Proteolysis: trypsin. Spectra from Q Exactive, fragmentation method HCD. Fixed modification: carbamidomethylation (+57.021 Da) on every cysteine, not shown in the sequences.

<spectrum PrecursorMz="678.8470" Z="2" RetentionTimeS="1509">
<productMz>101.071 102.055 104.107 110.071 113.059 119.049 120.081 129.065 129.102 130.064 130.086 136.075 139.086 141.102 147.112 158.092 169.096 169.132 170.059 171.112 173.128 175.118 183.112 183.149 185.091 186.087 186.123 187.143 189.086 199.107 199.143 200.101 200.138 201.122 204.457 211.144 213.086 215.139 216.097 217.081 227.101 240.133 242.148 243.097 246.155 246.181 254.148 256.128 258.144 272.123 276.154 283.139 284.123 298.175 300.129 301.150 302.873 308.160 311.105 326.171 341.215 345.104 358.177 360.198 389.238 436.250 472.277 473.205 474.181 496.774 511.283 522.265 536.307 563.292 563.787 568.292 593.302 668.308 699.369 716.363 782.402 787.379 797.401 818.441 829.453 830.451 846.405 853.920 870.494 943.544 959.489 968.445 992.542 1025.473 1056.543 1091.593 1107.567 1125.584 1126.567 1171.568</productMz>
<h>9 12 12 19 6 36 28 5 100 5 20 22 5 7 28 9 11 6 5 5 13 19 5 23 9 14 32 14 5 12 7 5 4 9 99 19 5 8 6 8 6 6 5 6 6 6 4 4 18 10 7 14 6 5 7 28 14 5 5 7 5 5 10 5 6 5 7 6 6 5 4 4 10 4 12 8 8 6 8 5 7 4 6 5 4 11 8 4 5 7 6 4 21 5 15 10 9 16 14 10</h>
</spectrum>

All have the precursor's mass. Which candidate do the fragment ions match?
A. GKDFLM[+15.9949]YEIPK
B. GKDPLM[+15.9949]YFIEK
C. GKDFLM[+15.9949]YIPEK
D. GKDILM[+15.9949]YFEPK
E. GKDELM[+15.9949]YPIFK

B, GKDPLM[+15.9949]YFIEK.

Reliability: near certain
Fragment assignments: 102.055 -> Imm-E, 120.081 -> Imm-F, 129.102 -> y1-H2O, 130.086 -> y1-NH3, 136.075 -> Imm-Y, 147.112 -> y1, 169.096 -> b2-NH3, 186.123 -> b2, 258.144 -> y2-H2O, 276.154 -> y2, 283.139 -> b3-H2O, 284.123 -> b3-NH3, 301.150 -> b3, 326.171 -> int DPL, 358.177 -> int PLM[+15.9949], 389.238 -> y3, 473.205 -> int DPLM[+15.9949], 511.283 -> b5, 536.307 -> y4, 668.308 -> int PLM[+15.9949]YF, 699.369 -> y5, 782.402 -> y6-CH4SO, 846.405 -> y6, 959.489 -> y7, 968.445 -> b8, 992.542 -> y8-CH4SO, 1056.543 -> y8, 1107.567 -> y9-CH4SO, 1171.568 -> y9